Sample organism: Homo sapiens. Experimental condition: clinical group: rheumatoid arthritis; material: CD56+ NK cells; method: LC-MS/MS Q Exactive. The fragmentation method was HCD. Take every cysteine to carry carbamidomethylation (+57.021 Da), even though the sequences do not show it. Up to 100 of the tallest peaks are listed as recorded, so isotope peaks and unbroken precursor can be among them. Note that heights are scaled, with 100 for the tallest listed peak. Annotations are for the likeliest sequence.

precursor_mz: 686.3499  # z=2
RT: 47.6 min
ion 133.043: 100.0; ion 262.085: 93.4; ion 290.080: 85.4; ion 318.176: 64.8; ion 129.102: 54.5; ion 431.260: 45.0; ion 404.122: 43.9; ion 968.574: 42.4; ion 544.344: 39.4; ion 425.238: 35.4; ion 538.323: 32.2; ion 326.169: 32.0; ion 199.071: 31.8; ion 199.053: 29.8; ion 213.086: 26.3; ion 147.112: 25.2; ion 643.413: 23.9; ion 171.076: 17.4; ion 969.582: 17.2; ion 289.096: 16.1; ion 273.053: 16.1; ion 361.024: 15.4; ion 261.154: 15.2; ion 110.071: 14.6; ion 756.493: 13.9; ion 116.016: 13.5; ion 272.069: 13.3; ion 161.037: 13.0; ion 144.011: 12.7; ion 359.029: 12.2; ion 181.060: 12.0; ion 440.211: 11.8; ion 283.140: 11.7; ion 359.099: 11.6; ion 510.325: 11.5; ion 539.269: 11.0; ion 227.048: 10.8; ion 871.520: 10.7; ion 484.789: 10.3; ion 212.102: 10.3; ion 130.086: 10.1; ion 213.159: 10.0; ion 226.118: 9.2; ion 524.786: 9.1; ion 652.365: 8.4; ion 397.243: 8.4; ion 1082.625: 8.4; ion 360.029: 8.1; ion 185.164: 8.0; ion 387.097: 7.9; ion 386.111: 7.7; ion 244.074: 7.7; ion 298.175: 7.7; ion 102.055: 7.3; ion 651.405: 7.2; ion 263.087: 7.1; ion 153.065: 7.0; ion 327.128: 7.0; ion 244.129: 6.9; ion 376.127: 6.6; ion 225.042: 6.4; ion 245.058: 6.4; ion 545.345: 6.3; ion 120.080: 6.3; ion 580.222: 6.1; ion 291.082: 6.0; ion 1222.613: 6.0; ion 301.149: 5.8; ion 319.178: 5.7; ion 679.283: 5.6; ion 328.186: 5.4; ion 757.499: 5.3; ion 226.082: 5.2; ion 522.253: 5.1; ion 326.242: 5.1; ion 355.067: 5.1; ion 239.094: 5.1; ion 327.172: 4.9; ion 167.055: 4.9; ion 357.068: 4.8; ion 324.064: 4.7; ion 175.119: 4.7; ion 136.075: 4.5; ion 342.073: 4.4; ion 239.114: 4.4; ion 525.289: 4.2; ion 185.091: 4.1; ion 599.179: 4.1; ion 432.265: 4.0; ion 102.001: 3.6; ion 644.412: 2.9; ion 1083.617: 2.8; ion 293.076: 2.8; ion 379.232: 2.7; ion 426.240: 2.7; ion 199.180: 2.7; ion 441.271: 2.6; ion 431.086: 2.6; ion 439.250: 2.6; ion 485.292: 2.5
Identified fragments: 102.055 imm(E) | 129.102 y1-H2O | 130.086 y1-NH3 | 133.043 a1 | 147.112 y1 | 185.091 int. PD-CO | 185.164 int. IV-CO | 212.102 int. NP | 213.086 int. PD | 213.159 int. IV | 244.129 y2-NH3 | 261.154 y2 | 262.085 a2 | 263.087 a2 isotope | 272.069 b2-H2O | 290.080 b2 | 291.082 b2 isotope | 301.149 y3-NH3 | 318.176 y3 | 319.178 y3 isotope | 326.169 int. PDI | 326.242 int. IVL | 327.128 int. NPD | 327.172 int. PDI isotope | 328.186 int. DIV | 376.127 a3 | 386.111 b3-H2O | 387.097 b3-NH3 | 404.122 b3 | 425.238 int. PDIV | 426.240 int. PDIV isotope | 431.260 y4 | 432.265 y4 isotope | 440.211 int. NPDI | 441.271 int. DIVL | 484.789 y9 2+ | 485.292 y9 2+ isotope | 538.323 int. PDIVL | 544.344 y5 | 545.345 y5 isotope | 599.179 b5-NH3 | 643.413 y6 | 644.412 y6 isotope | 651.405 int. PDIVLI | 756.493 y7 | 757.499 y7 isotope | 871.520 y8 | 968.574 y9 | 969.582 y9 isotope | 1082.625 y10
First choice: CENPDIVLIGNK
ID confidence: 99%
Formula: C58H98N16O20S
Monoisotopic mass: 1370.6864 Da
Precursor mass error: -0.8 ppm
Explained intensity: 70%
Source protein: Ras-related protein Rab-27B (RAB27B, O00194)
Taxon: Homo sapiens
Order taken from the database: C1-E2